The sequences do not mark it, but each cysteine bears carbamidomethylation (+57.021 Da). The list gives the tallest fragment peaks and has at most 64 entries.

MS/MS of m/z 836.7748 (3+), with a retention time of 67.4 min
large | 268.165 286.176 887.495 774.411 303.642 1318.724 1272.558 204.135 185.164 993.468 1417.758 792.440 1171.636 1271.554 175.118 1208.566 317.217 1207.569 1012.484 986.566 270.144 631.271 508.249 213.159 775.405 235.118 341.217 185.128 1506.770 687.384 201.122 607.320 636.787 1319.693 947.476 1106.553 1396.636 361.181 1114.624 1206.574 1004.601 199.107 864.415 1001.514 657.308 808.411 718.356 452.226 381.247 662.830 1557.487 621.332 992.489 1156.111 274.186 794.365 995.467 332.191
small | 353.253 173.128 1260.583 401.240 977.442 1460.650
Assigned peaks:
* 175.12 = y1
* 274.19 = y2
* 687.38 = y6
* 774.41 = y7
* 887.50 = y8
* 986.57 = y9
* 1114.62 = y10
* 1171.64 = y11
* 1318.72 = y12
* 1417.76 = y13
* 199.11 = b2
* 718.36 = b7
* 992.49 = b9
* 268.17 = a3
* 341.22 = internal-QVI
* 657.31 = internal-PHLDGH
Interpretation: PTPHLDGHHVVFGQVISGQEVVR
Probability correct: 0.99
Modifications: none
Formula: C112H174N34O32
Calculated mass: 2507.3033 Da
Mass error: -0.3 ppm
Share of listed intensity explained: 32%
Cleavages seen: 13 of 22
Organism: Homo sapiens
Observed mass: 2507.303 Da
Order not fixed by the main ion series: P1-T2, P3-G7, G18-V21

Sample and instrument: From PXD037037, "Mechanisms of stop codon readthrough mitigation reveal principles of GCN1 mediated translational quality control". Species in the dataset: Caenorhabditis elegans and Homo sapiens. Proteolysis was carried out with trypsin. The measurements used Q Exactive HF as the mass spectrometer and HCD for fragmentation.